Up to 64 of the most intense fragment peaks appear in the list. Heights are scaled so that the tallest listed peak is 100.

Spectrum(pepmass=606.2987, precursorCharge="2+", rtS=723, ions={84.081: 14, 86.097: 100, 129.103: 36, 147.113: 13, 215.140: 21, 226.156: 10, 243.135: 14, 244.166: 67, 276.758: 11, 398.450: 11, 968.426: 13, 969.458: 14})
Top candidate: IEDDKTHEPK (prob. 0.90)
Mass error: -0.1 ppm; Matched intensity: 93%; Bonds covered: 3 of 9; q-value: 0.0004; Precursor neutral mass: 1210.583 Da; Order not fixed by the main ion series: I1-E2, D3-E8
Peaks accounted for: {"imm K-NH3": 84.081, "imm L/I": 86.097, "y(1)-H2O": 129.103, "y(1)": 147.113, "a(2)": 215.140, "y(2)-H2O": 226.156, "b(2)": 243.135, "y(2)": 244.166, "b(8)": 968.426, "y(8)": 969.458}

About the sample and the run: Sample source (organism): Hemiscolopendra marginata. Experimental condition: material: whole venom; treatment: spiked with E. coli protein standards. The peptides result from digestion with trypsin. Measured on Q Exactive.